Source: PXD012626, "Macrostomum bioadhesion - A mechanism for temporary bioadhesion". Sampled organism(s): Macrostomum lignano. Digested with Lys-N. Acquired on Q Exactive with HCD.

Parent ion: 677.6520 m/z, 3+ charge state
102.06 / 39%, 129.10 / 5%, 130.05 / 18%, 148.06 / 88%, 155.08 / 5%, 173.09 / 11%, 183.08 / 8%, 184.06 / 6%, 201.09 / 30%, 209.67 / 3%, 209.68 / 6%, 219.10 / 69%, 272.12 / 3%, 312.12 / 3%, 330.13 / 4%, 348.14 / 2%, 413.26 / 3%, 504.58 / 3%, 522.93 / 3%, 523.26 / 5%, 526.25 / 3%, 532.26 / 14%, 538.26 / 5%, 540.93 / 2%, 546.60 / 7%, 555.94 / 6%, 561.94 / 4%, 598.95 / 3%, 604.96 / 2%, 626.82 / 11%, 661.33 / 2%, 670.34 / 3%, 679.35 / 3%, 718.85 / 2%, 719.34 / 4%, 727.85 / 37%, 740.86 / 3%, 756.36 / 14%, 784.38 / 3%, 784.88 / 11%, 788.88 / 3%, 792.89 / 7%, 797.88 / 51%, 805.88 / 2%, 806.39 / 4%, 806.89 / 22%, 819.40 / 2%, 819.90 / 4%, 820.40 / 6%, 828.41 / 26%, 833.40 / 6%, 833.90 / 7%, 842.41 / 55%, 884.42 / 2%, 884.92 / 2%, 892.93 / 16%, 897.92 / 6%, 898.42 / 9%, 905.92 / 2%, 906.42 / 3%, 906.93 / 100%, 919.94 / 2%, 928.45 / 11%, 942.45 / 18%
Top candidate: KQRPREEQAESDGTAEAE - 99%
Calculated mass: 2029.9301 Da | Precursor error: +2.0 ppm | Cleavages seen: 9 of 17 | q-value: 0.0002 | Observed mass: 2029.934 Da | Residues the ladder does not order: K1-R3, P4-E10
Fragment matches: y1 +E 148.06, y2 +A 219.10, y3 +E 348.14, b3 +KQR 413.26, b10^2 626.82, b11^2 +S 670.34, b12^2 +D 727.85, b13^2 +G 756.36, b14^2 +T 806.89, b15^2 +A 842.41, b16^2 +E 906.93, b17^2 +A 942.45, y1-18 130.05, y2-18 201.09, y3-18 330.13, b11-18^2 661.33, b12-18^2 718.85, b12-17^2 719.34, b14-18^2 797.88, b15-18^2 833.40, b15-17^2 833.90, b16-18^2 897.92, b16-17^2 898.42, int TA-18 155.08, int TA 173.09, int AEA 272.12, immonium E 102.06